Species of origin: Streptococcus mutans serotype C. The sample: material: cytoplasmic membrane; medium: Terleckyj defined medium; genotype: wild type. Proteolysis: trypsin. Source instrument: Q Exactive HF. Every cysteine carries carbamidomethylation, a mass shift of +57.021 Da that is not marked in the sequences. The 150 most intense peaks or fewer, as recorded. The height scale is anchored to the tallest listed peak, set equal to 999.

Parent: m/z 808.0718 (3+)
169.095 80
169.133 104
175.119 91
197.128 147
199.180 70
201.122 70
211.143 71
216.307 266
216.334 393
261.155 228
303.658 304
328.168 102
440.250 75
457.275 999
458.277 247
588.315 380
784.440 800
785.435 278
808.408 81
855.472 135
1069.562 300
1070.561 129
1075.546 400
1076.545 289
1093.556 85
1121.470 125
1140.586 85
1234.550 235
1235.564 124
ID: GKEGDMIEFGGLLGYAPVMPVNK, 90%
Modifications: none; Elemental formula: C109H172N26O32S2; Calculated monoisotopic mass: 2421.2072 Da; Mass error: -5.6 ppm; Species: Streptococcus mutans
Annotated peaks:
b2-NH3: 169.095
internal PV-CO: 169.133
internal PV: 197.128
y2: 261.155
internal PVM: 328.168
y4-NH3: 440.250
y4: 457.275
y4 13C: 458.277
y5: 588.315
y7: 784.440
y8: 855.472
y10: 1075.546
y10 13C: 1076.545